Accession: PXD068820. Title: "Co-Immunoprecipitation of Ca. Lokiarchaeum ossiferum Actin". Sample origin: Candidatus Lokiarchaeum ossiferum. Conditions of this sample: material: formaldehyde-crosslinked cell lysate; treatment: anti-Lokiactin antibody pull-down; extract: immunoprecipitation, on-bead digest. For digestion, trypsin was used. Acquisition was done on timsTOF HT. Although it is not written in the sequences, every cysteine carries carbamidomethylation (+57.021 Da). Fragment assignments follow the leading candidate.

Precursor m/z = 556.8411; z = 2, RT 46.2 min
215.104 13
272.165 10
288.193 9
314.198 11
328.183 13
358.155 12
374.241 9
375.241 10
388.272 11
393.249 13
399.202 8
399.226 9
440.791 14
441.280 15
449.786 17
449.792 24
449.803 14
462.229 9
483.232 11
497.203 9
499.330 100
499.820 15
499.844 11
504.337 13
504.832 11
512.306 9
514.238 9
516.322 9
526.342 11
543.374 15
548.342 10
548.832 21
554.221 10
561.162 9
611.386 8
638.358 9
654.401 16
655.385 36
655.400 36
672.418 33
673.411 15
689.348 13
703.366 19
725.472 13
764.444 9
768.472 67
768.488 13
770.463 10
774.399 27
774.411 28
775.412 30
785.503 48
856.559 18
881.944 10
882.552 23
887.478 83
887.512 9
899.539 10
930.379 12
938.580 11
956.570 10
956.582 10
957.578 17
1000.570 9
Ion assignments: 543.37 -> y4, 672.42 -> y5 +E, 785.50 -> y6 +L, 393.25 -> y6^2+, 449.79 -> y7^2+ +I, 499.33 -> y8^2+ +V, 215.10 -> b2 +DV, 328.18 -> b3 +I, 938.58 -> b8, 314.20 -> y2-NH3, 526.34 -> y4-NH3, 654.40 -> y5-H2O, 655.39 -> y5-NH3, 768.47 -> y6-NH3, 440.79 -> y7-H2O^2+, 441.28 -> y7-NH3^2+, 764.44 -> b7-H2O
Sequence: DVILEVLRR, probability 99%
Formula: C49H89N15O14; Calculated mass: 1111.6713 Da; Precursor mass error: -3.3 ppm; Backbone bonds with an ion: 6 of 8; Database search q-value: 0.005; Protein: 3-isopropylmalate dehydratase large subunit (NEF87_000074, A0ABY6HMI2); Protein positions: 204-212; Species: Candidatus Lokiarchaeum; Precursor neutral mass: 1111.668 Da; Residues whose order the peaks leave open: V6-R8